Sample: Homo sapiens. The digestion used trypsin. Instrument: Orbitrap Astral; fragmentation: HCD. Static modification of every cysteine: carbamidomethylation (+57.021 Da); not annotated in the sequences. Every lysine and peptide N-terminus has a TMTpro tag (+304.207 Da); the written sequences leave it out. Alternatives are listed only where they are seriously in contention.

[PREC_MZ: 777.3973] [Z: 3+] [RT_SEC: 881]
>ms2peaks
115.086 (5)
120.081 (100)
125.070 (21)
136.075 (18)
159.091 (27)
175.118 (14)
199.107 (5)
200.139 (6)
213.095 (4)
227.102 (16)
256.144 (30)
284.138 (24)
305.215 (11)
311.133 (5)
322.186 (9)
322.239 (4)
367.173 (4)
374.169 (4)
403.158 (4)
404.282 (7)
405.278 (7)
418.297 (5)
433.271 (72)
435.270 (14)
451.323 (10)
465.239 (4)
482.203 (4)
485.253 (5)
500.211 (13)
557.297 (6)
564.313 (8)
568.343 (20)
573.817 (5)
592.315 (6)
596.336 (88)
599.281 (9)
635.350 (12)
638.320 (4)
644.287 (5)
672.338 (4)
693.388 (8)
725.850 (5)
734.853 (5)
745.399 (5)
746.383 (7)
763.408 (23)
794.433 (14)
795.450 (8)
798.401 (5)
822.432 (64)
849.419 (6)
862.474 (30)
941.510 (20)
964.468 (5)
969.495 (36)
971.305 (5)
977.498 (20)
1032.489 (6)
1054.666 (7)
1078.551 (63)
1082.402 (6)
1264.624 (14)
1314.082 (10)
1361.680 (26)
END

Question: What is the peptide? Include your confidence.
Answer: QYPEFPWTDVQAEIFR
Match probability: 99%

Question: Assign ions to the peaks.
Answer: 120.08 = imm. F, 596.34 = b2, 433.27 = b1, 822.43 = b4, 1078.55 = y9, 969.50 = b5, 256.14 = PW-CO internal, 862.47 = y7, 159.09 = imm. W, 1361.68 = y11, 284.14 = PW internal, 763.41 = y6, 977.50 = y8, 568.34 = a2, 136.08 = imm. Y, 227.10 = PE internal, 794.43 = a4, 1264.62 = y10, 435.27 = y3, 175.12 = y1, 500.21 = PWTD internal, 635.35 = y5, 305.22 = intact tag, 322.19 = y2, 599.28 = PWTDV internal, 564.31 = y4, 693.39 = b3, 746.38 = y6-NH3, 405.28 = a1, 745.40 = y6-H2O, 199.11 = PE-CO internal, 672.34 = y11-H2O(2+), 374.17 = PEF internal, 403.16 = WTD internal

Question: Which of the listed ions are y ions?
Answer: y1, y2, y3, y4, y5, y6, y7, y8, y9, y10 and y11.

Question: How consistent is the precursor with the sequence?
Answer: The m/z should be 777.3974 in theory, so the error is -0.1 ppm.